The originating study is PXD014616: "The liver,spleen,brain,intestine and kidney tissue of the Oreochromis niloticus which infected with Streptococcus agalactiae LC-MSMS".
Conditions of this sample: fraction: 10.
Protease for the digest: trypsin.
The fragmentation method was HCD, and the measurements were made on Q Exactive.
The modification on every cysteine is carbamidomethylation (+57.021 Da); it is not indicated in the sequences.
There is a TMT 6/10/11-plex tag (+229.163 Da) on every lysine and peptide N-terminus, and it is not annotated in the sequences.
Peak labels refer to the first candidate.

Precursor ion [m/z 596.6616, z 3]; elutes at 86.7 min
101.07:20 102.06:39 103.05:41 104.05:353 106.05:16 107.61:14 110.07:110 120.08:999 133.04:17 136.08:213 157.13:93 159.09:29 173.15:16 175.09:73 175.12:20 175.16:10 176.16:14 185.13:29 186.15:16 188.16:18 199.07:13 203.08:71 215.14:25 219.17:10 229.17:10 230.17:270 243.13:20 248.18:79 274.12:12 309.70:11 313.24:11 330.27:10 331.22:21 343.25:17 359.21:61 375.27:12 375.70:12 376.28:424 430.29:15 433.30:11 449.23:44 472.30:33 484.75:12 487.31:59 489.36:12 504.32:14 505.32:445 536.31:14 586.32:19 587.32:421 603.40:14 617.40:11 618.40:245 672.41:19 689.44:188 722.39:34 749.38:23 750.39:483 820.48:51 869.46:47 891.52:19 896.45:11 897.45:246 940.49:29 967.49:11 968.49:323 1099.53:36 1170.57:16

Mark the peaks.
y1 +K = 376.28; y2 +E = 505.32; y3 +L = 618.40; y3^2 = 309.70; y4 +A = 689.44; y5 +M = 820.48; y6 +A = 891.52; b1 +E = 359.21; b2 +L = 472.30; b3 +D = 587.32; b4 +Y = 750.39; b5 +F = 897.45; b6 +A = 968.49; b7 +M = 1099.53; b8 +A = 1170.57; y2-H2O = 487.31; y4-NH3 = 672.41; a1 = 331.22; a4 = 722.39; a5 = 869.46; a6 = 940.49; int AL-CO = 157.13; int AM-CO = 175.09; int AL = 185.13; int AM = 203.08; int LE-CO = 215.14; int LE = 243.13; int AMA = 274.12; imm(E) = 102.06; imm(M) = 104.05; imm(F) = 120.08; imm(Y) = 136.08; tag ion = 230.17

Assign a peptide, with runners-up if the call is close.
{"ELDYFAMALEK": "almost certain"}

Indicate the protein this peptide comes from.
Phosphoglycerate kinase (PGK2, I3KL67), residues 193 to 203.

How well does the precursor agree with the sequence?
Expected m/z 596.6600; deviation +2.7 ppm.

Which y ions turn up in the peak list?
y1, y2, y3, y4, y5 and y6.

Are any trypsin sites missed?
No missed sites.